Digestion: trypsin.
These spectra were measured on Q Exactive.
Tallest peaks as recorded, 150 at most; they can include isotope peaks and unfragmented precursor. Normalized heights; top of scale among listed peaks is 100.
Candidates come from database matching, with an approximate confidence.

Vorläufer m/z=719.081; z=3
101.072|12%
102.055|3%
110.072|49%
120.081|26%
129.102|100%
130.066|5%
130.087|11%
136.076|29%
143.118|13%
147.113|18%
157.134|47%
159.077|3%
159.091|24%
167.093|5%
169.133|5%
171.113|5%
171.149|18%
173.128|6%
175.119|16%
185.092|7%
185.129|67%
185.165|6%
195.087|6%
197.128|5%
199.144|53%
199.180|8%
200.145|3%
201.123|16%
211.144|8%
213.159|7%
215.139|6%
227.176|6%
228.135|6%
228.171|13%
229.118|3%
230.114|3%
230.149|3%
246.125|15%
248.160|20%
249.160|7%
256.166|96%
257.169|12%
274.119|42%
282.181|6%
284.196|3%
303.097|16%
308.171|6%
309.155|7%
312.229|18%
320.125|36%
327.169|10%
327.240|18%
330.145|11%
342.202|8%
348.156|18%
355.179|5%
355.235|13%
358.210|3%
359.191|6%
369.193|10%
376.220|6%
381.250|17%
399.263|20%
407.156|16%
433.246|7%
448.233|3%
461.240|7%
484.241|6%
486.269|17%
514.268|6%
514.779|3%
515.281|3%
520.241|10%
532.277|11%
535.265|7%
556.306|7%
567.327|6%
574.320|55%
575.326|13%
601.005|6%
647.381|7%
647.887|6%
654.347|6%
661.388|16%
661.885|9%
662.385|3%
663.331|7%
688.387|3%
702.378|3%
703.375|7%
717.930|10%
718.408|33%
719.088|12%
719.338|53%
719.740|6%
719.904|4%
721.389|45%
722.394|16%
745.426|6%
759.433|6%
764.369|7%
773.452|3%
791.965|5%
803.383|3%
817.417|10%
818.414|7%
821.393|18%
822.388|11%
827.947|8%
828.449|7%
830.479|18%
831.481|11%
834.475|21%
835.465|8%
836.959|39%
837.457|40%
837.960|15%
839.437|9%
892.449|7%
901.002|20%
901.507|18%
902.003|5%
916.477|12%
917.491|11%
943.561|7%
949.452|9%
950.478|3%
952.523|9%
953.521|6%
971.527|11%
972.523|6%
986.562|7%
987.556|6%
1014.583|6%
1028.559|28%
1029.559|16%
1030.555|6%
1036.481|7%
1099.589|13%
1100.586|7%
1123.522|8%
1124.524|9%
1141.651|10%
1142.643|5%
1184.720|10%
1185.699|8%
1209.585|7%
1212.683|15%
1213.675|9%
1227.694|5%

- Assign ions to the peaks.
  101.072: imm(Q), 110.072: imm(H), 120.081: imm(F), 129.102: y1-18, 130.087: y1-17, 136.076: imm(Y), 143.118: internal AV-28, 147.113: y1, 157.134: a2, 167.093: internal GH-28, 171.113: internal AV, 185.092: internal PS, 185.129: b2, 195.087: internal GH, 228.171: a3, 230.114: internal TQ, 230.149: y2-18, 248.160: y2, 256.166: b3, 257.169: b3 M+1, 282.181: b6-17(2+), 284.196: internal LAV, 308.171: internal LGH, 309.155: internal PTQ-18, 327.169: internal PTQ, 327.240: a4, 330.145: internal PSY-18, 348.156: internal PSY, 355.235: b4, 358.210: y3-18, 359.191: y3-17, 376.220: y3, 461.240: internal PSYI, 486.269: y8(2+), 514.779: y9(2+), 515.281: y9(2+) M+1, 532.277: internal PSYIA, 556.306: y5-18, 574.320: y5, 575.326: y5 M+1, 661.388: b13(2+), 661.885: b13(2+) M+1, 662.385: b13(2+) M+2, 703.375: y6-18, 721.389: y6, 722.394: y6 M+1, 827.947: y15-18(2+), 828.449: y15-18(2+) M+1, 830.479: b8, 831.481: b8 M+1, 834.475: y7, 836.959: y15(2+), 837.457: y15(2+) M+1, 837.960: y15(2+) M+2, 901.002: y16(2+), 901.507: y16(2+) M+1, 902.003: y16(2+) M+2, 943.561: b9, 971.527: y8, 972.523: y8 M+1, 1028.559: y9, 1029.559: y9 M+1, 1030.555: y9 M+2, 1141.651: y10, 1184.720: b12, 1212.683: y11

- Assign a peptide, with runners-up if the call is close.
  ALAVKPSYIALGHIFPTQTK
How sure: 0.90
Alternatives: AIAVKPSYIALGHIFPTQTK (confidence 0.05)